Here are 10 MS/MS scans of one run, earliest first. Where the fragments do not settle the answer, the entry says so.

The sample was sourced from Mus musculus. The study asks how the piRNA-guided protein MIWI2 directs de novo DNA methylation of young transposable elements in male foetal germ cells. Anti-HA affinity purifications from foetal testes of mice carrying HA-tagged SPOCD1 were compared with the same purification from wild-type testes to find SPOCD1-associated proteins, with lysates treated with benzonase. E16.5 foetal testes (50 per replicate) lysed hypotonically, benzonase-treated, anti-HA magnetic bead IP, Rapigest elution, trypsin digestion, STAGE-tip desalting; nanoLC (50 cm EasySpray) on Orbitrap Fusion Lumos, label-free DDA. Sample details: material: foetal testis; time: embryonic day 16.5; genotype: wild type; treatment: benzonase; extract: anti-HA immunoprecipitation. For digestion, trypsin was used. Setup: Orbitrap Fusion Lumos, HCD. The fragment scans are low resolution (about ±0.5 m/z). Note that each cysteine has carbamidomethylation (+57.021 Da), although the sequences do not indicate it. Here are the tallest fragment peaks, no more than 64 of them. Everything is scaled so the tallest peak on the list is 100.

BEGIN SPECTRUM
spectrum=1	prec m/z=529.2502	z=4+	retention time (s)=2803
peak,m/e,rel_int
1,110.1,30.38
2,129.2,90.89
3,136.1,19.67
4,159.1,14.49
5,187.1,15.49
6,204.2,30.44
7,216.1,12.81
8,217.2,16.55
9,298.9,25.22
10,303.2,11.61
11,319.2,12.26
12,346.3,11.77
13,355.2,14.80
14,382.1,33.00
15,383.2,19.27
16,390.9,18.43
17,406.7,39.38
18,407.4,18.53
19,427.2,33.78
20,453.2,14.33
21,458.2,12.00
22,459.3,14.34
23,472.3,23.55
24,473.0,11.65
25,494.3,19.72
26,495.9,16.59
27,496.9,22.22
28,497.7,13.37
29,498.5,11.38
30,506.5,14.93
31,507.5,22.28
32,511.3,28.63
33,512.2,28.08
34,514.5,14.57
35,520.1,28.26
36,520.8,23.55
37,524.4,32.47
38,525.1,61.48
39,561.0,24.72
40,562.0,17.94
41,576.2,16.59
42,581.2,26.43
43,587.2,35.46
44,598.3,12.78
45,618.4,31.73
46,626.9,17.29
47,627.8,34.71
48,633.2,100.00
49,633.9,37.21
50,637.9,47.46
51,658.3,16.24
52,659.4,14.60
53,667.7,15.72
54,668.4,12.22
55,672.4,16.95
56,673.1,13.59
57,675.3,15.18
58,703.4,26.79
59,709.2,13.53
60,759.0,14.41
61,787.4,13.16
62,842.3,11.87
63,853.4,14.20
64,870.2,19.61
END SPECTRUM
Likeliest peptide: HEDAQKAVDEMNGKELN(+0.98)GK
Chance of being right: 85%
Lower-ranked matches: HEDAQKAVDEMN(+0.98)GKELNGK [10%]
The fragments leave the site open.
Modifications: deamidation on N17
Calculated mass: 2112.9746 Da
Bonds covered: 10 of 18
Annotation (best match):
  110.1 imm H
  129.2 y1-H2O
  187.1 y2-NH3
  204.2 y2
  319.2 y3
  355.2 b6^2
  382.1 b3
  390.9 b7^2
  453.2 b4
  561.0 y10^2
  581.2 b5
  618.4 y11^2
  627.8 b11^2
  637.9 b17^3
  667.7 y12^2
  703.4 y13^2
  709.2 b6

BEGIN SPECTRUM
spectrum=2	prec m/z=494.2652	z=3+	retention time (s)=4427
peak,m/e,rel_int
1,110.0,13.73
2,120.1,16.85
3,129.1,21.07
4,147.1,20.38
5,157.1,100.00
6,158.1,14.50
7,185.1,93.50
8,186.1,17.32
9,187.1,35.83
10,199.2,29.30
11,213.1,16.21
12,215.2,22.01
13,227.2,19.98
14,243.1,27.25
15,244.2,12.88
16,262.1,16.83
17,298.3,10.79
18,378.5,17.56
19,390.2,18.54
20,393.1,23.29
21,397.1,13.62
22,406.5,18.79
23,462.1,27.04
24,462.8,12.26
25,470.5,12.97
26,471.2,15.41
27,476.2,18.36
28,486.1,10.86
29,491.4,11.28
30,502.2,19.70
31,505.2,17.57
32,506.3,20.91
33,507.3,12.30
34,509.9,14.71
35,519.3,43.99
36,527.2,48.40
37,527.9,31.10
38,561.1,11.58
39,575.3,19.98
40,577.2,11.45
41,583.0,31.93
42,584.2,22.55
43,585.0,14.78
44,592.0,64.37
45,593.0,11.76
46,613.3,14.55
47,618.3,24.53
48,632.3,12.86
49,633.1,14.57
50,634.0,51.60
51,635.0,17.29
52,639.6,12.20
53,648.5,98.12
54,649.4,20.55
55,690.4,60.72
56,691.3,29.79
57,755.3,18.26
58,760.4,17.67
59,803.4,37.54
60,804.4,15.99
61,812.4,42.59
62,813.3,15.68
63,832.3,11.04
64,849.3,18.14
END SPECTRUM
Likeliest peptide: ALLELQGHLDGASR via the M+1 peak
Chance of being right: 60%
Lower-ranked matches: ALLELQ(+0.98)GHLDGASR [25%]
A deamidated peptide is hard to tell from a heavier isotope of the unmodified one.
Annotation (best match):
  110.0 imm H
  157.1 a2 or y1-H2O
  185.1 b2
  262.1 y2
  298.3 b3
  378.5 y7^2
  390.2 y4
  470.5 y13^3 or y9^2
  505.2 y5
  527.2 y10^2
  592.0 y11^2
  618.3 y6
  648.5 y12^2
  755.3 y7
  812.4 y8
  813.3 y8+i

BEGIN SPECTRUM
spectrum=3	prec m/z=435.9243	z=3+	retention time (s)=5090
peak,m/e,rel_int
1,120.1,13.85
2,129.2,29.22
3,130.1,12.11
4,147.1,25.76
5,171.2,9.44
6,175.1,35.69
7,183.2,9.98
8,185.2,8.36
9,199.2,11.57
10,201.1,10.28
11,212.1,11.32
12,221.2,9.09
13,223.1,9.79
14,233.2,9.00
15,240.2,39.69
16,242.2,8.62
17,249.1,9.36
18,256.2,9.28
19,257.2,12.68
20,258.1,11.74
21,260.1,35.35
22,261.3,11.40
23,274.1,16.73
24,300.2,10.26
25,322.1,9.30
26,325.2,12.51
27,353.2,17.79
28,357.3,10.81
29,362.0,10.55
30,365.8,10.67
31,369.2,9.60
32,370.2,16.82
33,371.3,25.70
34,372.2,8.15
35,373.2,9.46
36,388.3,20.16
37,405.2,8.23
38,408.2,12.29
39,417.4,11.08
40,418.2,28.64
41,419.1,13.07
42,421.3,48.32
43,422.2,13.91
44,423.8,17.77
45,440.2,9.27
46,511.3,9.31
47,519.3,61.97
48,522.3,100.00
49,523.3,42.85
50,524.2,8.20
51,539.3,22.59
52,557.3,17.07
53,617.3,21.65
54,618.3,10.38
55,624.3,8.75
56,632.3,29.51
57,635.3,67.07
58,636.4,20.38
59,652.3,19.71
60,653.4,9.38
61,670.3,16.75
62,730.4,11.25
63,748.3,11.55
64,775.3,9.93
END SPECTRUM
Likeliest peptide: EKEAVLLTFVR via the M+1 peak
Chance of being right: 99%
Modifications: none
Calculated mass: 1303.7500 Da
Bonds covered: 6 of 10
Annotation:
  120.1 imm F
  175.1 y1
  240.2 b2-H2O
  257.2 y2-NH3
  274.1 y2
  421.3 y3
  422.2 y3+i
  440.2 b4-H2O
  522.3 y4
  523.3 y4+i
  539.3 b5-H2O
  557.3 b5
  635.3 y5
  636.4 y5+i
  670.3 b6

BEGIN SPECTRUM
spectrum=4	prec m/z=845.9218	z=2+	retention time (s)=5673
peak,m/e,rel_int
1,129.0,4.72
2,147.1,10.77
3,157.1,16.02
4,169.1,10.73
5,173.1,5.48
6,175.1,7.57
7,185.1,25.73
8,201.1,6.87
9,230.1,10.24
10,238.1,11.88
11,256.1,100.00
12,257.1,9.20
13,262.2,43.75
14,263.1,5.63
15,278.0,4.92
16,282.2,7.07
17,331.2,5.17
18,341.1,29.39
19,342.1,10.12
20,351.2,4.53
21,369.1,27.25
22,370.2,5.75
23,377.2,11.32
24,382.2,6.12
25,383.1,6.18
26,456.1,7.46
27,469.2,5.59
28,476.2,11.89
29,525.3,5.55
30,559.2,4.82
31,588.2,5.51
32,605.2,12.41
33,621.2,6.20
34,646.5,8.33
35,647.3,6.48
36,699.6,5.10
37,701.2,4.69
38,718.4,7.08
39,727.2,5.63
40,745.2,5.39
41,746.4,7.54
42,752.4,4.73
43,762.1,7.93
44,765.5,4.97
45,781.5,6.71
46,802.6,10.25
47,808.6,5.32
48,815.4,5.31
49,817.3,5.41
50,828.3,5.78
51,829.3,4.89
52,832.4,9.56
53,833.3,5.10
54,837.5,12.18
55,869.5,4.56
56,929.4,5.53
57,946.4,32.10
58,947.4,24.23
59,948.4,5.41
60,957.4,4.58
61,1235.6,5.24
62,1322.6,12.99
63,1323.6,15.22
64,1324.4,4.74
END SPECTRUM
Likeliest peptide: SPAISW(+3.99)VNNLEVDSR
Chance of being right: 90%
Modifications: oxidation to kynurenine on W6
Calculated mass: 1689.8322 Da
Bonds covered: 14 of 14
Annotation:
  157.1 a2 or y1-H2O
  175.1 y1
  185.1 b2
  238.1 b3-H2O
  256.1 b3
  262.2 y2
  341.1 a4
  351.2 b4-H2O
  369.1 b4
  370.2 b4+i
  377.2 y3
  456.1 b5
  476.2 y4
  588.2 y5-NH3
  605.2 y5
  646.5 b6
  701.2 y6-NH3
  718.4 y6
  802.6 y14^2
  815.4 y7-NH3
  832.4 y7
  833.3 y7+i
  929.4 y8-NH3
  946.4 y8
  947.4 y8+i
  1235.6 y10
  1322.6 y11

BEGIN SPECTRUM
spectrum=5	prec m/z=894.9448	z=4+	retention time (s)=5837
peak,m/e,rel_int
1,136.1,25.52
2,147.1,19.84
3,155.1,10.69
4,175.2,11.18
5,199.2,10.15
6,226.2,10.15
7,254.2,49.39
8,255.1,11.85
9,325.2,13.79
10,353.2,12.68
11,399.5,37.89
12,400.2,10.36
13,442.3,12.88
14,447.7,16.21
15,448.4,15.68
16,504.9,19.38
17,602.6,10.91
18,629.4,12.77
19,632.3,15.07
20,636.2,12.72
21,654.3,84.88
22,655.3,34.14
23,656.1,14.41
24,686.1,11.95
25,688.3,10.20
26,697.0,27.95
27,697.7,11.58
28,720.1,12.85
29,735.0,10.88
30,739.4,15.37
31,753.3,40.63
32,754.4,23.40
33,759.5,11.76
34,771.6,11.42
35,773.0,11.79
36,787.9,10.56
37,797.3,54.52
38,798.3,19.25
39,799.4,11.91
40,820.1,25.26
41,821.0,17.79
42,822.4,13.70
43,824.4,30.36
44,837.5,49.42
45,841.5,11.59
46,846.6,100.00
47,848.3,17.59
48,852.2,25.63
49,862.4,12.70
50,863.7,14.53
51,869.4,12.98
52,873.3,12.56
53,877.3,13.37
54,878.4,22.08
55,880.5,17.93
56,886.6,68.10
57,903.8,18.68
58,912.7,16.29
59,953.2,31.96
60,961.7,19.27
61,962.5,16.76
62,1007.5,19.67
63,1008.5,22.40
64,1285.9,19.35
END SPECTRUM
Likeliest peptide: RPHDYQPLPGM(+15.99)SENPSVYVPGVVSTVVPDSAHK via the M+1 peak
Chance of being right: 80%
Annotation:
  136.1 imm Y
  147.1 y1
  226.2 a2
  254.2 b2
  399.5 b6^2
  442.3 y4
  447.7 b7^2
  654.3 y6
  655.3 y6+i
  697.0 y14^2
  753.3 y7
  754.4 y7+i
  797.3 b6
  798.3 b6+i
  820.1 b14^2
  877.3 y17^2 or b7-NH3
  961.7 b17^2
  1007.5 b8

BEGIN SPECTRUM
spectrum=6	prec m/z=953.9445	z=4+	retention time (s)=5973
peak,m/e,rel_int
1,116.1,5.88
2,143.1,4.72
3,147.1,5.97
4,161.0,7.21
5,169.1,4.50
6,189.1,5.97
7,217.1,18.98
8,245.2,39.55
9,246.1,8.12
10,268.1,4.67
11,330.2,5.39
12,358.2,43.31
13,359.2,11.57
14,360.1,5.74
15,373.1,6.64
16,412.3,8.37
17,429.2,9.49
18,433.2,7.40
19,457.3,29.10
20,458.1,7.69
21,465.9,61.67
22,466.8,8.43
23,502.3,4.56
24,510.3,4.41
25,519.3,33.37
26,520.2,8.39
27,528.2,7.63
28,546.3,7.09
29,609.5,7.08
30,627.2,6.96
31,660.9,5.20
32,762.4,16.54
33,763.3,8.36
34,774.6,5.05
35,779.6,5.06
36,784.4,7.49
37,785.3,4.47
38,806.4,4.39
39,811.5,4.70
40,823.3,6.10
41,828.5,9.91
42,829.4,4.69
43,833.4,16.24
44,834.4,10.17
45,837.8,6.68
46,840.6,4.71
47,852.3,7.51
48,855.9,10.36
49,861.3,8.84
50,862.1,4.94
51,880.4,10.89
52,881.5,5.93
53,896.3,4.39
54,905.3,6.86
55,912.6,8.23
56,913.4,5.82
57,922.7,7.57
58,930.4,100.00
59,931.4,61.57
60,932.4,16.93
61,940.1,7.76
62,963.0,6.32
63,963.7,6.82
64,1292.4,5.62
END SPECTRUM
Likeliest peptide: STPFIVPSS(+79.97)PTEQGGRKDEPM(+15.99)DMSVIPAGGEPFQK
Chance of being right: 35%
Lower-ranked matches: STPFIVPSS(+79.97)PTEQGGRKDEPMDM(+15.99)SVIPAGGEPFQK [30%]; STPFIVPSSPTEQGGRKDEPMDM(+15.99)S(+79.97)VIPAGGEPFQK [10%]
The fragments leave the site open.
Annotation (best match):
  147.1 y1
  161.0 a2
  189.1 b2
  217.1 b4^2
  268.1 b3-H2O
  433.2 b4
  465.9 y9^2
  502.3 y4-NH3
  519.3 y4
  520.2 y4+i
  528.2 b5-H2O
  546.3 b5
  627.2 b6-H2O
  762.4 y7
  763.3 y7+i
  811.5 b8-H2O
  833.4 y8
  834.4 y8+i
  861.3 b16^2
  912.6 y9-H2O
  930.4 y9
  931.4 y9+i

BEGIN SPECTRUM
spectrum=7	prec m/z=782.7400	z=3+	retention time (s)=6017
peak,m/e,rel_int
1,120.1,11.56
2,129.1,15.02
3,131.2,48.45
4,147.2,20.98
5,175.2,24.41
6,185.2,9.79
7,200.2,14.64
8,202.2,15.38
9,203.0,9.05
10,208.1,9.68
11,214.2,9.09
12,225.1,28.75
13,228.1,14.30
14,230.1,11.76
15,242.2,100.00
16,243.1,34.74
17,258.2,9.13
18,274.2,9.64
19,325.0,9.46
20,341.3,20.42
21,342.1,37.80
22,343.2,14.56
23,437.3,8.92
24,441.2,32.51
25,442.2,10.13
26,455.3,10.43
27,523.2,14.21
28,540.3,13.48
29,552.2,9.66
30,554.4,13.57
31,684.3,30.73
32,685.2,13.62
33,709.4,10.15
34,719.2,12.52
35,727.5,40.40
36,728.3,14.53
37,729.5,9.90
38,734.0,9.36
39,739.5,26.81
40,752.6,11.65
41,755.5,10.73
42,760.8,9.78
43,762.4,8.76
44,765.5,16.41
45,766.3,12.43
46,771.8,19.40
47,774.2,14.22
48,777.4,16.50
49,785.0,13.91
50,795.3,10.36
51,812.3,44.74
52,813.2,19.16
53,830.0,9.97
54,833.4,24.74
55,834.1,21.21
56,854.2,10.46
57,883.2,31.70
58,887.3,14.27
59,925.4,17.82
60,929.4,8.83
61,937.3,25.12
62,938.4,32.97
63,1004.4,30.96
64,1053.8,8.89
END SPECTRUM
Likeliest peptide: no reliable match

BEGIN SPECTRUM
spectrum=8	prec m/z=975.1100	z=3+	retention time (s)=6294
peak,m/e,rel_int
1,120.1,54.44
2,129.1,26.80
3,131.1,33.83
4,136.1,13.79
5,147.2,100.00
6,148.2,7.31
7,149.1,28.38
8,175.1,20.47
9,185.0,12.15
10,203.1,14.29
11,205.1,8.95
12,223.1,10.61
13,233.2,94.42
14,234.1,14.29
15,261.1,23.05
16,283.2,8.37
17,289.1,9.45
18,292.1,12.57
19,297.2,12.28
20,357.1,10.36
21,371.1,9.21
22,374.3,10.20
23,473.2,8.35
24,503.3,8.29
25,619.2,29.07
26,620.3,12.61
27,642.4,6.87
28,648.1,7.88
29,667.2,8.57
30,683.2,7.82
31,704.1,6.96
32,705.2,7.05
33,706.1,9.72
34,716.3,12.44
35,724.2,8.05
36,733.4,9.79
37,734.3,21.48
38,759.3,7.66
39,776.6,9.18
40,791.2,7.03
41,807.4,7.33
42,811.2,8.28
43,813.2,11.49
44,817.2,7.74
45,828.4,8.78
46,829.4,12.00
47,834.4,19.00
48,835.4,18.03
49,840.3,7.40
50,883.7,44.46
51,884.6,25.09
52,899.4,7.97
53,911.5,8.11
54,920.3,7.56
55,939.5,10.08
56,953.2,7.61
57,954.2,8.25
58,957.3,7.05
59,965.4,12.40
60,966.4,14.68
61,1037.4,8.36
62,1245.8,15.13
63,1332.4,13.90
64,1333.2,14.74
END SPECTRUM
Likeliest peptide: FISSNGSDFSDPVYKEIAMTN(+0.98)GCINR
Chance of being right: 65%
Lower-ranked matches: FISSN(+0.98)GSDFSDPVYKEIAMTNGCINR [10%]
The fragments leave the site open.
Annotation (best match):
  120.1 imm F
  131.1 b2^2
  136.1 imm Y
  175.1 y1
  233.2 a2
  261.1 b2
  289.1 y2
  619.2 y5
  620.3 y5+i
  706.1 y18^3
  716.3 y6-H2O
  734.3 y6
  759.3 b14^2
  817.2 y7-H2O
  883.7 y15^2
  966.4 y8
  1037.4 y9
  1332.4 y24^2

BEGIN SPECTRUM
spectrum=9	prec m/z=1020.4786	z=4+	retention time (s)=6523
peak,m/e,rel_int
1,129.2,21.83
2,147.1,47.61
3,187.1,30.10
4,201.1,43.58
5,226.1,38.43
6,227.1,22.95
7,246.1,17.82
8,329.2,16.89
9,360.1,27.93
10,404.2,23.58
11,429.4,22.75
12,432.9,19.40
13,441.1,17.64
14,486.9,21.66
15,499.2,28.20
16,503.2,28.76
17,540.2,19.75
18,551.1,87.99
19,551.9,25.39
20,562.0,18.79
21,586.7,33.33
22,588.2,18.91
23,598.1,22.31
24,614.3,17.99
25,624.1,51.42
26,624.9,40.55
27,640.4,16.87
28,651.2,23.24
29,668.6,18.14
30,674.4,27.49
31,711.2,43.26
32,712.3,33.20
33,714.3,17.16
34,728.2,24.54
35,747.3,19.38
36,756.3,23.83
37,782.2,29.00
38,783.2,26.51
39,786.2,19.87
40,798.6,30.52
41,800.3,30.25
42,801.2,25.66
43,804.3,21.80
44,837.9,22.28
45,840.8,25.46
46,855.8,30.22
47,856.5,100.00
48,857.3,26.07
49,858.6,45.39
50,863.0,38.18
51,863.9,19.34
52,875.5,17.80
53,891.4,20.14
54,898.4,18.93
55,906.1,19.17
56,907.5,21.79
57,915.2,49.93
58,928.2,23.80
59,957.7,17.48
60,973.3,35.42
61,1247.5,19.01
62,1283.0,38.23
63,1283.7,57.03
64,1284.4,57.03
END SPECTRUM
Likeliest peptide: M(+15.99)PEPEEADGEAELVPQLCVLEEYSVPCAHAAHVTGVK via the M+1 peak
Chance of being right: 85%
Modifications: oxidation on M1
Calculated mass: 4076.8806 Da
Bonds covered: 10 of 36
Annotation:
  147.1 y1
  246.1 y2
  404.2 y4
  503.2 y5
  640.4 y6
  711.2 y7
  782.2 y8 or b7-H2O
  800.3 b7
  855.8 y23^3
  915.2 b8
  1247.5 y12
  1283.0 y23^2

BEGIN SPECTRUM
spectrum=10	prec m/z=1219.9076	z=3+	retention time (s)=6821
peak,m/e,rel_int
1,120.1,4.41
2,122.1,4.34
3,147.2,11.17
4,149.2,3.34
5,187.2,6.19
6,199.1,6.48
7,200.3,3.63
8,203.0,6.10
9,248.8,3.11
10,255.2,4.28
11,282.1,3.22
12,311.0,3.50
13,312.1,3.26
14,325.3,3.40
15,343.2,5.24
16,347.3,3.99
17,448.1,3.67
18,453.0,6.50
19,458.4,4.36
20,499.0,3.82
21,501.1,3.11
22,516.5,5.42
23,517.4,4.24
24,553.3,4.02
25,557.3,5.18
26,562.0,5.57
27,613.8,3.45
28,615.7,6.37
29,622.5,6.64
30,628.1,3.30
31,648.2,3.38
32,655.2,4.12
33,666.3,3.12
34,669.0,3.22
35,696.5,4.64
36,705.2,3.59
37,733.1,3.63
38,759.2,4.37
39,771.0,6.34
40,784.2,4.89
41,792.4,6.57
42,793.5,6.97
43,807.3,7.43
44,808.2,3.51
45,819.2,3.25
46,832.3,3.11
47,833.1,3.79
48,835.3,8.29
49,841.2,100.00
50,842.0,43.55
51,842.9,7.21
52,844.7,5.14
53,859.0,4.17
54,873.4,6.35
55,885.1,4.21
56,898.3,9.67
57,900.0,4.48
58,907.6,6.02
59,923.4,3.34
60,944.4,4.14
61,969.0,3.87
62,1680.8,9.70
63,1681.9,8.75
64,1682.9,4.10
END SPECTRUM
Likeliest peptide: unknown